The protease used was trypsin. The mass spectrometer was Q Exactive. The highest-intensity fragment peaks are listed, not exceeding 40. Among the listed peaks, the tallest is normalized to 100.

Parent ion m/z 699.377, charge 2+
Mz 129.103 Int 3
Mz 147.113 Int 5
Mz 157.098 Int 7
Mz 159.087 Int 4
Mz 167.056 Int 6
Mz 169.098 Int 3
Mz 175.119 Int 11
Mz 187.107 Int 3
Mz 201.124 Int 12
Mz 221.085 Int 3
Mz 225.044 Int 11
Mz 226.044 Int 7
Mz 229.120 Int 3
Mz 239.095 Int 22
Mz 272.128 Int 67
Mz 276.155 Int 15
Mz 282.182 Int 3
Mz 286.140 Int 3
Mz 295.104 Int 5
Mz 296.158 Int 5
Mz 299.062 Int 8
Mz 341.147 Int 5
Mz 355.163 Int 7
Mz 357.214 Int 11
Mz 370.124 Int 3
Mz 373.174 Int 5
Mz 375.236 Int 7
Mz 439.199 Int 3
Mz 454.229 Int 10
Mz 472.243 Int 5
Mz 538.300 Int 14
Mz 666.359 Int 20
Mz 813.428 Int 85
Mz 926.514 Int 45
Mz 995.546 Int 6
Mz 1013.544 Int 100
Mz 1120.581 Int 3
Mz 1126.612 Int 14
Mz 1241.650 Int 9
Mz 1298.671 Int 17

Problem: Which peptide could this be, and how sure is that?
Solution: VGDLSIFQYVTR
Match confidence: 99%

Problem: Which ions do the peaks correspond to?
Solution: y8 (1013.544), y6 (813.428), b3 (272.128), y7 (926.514), y5 (666.359), y11 (1298.671), y4 (538.300), y9 (1126.612), internal-LS (201.124), y1 (175.119), b5-H2O (454.229), y10 (1241.650), b2 (157.098), y3 (375.236), y8-H2O (995.546), internal-GDLS (373.174), b5 (472.243), a2 (129.103), internal-GDL (286.140), internal-DL (229.120), internal-FQY (439.199)

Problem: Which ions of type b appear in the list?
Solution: b2, b3 and b5.